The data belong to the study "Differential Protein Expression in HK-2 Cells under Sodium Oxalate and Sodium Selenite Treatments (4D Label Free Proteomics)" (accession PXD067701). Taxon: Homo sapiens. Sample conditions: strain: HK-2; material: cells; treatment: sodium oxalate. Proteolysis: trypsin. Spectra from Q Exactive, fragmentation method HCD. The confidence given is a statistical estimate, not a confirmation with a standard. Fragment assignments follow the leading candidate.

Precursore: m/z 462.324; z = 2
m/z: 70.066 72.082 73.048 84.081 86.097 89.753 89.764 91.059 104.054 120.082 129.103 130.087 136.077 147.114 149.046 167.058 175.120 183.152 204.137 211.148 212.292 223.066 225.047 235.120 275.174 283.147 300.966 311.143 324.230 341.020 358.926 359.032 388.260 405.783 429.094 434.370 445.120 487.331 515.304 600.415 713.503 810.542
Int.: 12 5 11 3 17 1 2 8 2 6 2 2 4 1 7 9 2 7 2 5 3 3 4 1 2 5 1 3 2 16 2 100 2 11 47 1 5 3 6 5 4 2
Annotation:
  147.114 y1
  204.137 y2
  275.174 y3
  388.260 y4
  487.331 y5
  600.415 y6
  713.503 y7
  810.542 y8
  405.783 y8^2
  211.148 b2
  324.230 b3
  129.103 y1-H2O
  130.087 y1-NH3
  183.152 a2
  70.066 Imm-P
  72.082 Imm-V
  84.081 Imm-K-NH3
  86.097 Imm-L/I
Peptide matches:
1. LPLIVLAGK: 99%
Mods: none; Elemental formula: C45H82N10O10; Theoretical neutral mass: 922.6215 Da; Share of listed intensity explained: 26%; Bond coverage: 8 of 8; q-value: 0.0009; Source protein: Cytoplasmic aconitate hydratase (ACO1, P21399); Residues: 764-772; Observed mass: 922.633 Da; Specificity: one end was not made by the enzyme